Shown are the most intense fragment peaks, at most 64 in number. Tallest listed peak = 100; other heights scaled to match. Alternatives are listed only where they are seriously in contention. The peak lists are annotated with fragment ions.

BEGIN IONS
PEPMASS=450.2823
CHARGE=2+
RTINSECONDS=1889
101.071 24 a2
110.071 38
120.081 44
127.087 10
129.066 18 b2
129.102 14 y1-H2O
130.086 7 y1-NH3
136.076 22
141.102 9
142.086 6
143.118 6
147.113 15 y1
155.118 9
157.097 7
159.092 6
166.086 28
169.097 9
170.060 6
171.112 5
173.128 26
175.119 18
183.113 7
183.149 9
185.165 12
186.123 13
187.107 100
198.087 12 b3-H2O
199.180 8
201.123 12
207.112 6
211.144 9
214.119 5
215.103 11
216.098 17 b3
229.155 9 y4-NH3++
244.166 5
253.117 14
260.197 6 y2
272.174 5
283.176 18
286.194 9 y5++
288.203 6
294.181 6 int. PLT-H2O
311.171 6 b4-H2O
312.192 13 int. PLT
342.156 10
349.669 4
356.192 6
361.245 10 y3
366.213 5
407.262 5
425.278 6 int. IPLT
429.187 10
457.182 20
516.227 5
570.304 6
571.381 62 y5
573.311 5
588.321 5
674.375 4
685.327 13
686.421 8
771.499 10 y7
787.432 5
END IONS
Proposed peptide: GASIPLTLK
ID confidence: 99%
Elemental formula: C41H74N10O12; Error: +1.4 ppm; Matched intensity: 29%; Bond coverage: 6 of 8; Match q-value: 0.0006

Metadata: Species: Arabidopsis thaliana. Experimental condition: material: anthers; time: flower stage 12-15; genotype: QQS overexpression (35S:QQS-Flag); extract: anti-FLAG immunoprecipitation. The sample was digested using trypsin. Recorded with HCD fragmentation (instrument: LTQ).